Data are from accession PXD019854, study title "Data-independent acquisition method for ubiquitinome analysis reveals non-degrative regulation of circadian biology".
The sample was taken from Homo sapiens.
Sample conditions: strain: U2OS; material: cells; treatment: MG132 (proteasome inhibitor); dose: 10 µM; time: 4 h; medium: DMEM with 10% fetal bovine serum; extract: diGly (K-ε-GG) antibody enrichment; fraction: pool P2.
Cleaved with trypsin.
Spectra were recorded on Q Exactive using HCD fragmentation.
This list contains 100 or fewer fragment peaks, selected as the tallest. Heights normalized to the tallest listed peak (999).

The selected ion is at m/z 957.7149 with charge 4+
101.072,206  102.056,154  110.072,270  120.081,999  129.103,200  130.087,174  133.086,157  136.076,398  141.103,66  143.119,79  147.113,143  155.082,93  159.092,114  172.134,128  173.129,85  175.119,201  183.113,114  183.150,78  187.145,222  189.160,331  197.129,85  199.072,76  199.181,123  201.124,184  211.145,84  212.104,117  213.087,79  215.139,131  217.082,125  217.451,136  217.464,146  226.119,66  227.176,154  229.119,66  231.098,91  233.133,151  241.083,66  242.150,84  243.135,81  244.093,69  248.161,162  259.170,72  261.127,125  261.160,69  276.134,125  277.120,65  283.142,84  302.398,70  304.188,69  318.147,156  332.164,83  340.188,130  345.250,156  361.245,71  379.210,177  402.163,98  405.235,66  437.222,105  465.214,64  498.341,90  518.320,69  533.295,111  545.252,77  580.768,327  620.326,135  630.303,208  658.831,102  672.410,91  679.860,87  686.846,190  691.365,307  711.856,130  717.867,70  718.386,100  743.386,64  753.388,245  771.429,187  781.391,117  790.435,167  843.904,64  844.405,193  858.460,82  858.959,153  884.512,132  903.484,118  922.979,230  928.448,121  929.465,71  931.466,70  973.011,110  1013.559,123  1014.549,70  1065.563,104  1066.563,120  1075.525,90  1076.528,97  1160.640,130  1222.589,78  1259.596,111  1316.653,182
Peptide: DTQGFYGTVSSPDSGVYEM(ox)K(gg)IGSIIFQVASGDITK
Match confidence: fairly high
Chemical formula: C168H259N41O59S | Theoretical neutral mass: 3826.8248 Da | Precursor mass error: +1.5 ppm | Protein match: Protein mono-ADP-ribosyltransferase PARP14 (PARP14, Q460N5) | Residues: 1204-1238 | Protein's organism: Homo sapiens | Order taken from the database: D1-T2, Q3-G4, F5-I25, F26-Q27, G31-D32
Annotated peaks:
- immonium F, 120.081
- immonium Y, 136.076
- y7, 691.365
- immonium Q, 101.072
- y1-H2O, 129.103
- y1-NH3, 130.087
- y8, 790.435
- y2, 248.161
- immonium E, 102.056
- y1, 147.113
- y6, 620.326
- y11-H2O, 1160.640
- b2, 217.082
- y10 isotope, 1066.563
- y5, 533.295
- y10, 1065.563
- b4, 402.163
- b2-H2O, 199.072
- y3, 361.245